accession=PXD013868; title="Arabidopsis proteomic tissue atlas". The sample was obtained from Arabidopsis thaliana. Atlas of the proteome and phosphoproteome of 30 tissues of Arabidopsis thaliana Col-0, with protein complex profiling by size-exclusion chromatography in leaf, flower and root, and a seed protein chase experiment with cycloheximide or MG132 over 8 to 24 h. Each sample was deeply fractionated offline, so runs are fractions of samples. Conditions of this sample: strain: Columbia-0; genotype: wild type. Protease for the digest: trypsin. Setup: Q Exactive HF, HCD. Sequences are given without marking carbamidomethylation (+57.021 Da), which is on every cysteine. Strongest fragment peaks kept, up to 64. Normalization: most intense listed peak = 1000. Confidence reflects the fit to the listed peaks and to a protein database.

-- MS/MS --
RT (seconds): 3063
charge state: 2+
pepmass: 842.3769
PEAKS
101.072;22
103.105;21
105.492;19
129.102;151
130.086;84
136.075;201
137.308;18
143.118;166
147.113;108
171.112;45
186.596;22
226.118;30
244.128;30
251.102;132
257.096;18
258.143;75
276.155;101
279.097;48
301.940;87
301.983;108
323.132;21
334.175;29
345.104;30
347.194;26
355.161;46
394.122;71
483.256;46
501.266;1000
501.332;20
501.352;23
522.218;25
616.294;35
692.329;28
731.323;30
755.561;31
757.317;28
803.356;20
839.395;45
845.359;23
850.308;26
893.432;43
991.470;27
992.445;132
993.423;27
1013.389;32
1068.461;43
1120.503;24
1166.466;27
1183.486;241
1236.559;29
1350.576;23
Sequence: GIYDDKFNDDPGAEK - 0.99
PTMs: none
Monoisotopic mass: 1682.7424 Da
Mass error: -1.9 ppm
Matched intensity: 83%
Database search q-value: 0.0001
Neutral mass: 1682.739 Da
Order taken from the database: G1-I2, D4-K6, P11-G12
Peak assignments: 129.10: y1-H2O; 130.09: y1-NH3; 136.08: Y immonium; 143.12: a2; 147.11: y1; 171.11: b2; 226.12: internal PGA; 244.13: internal DK; 251.10: internal YD-CO; 258.14: y2-H2O; 276.16: y2; 279.10: internal YD; 334.18: b3; 345.10: internal NDD; 347.19: y3; 355.16: internal PGAE; 394.12: internal YDD; 483.26: y5-H2O; 501.27: y5; 522.22: internal YDDK; 616.29: y6; 692.33: b6; 731.32: y7; 757.32: y13++; 839.40: b7; 845.36: y8; 992.45: y9; 1068.46: b9; 1166.47: b10-NH3; 1183.49: b10; 1350.58: y12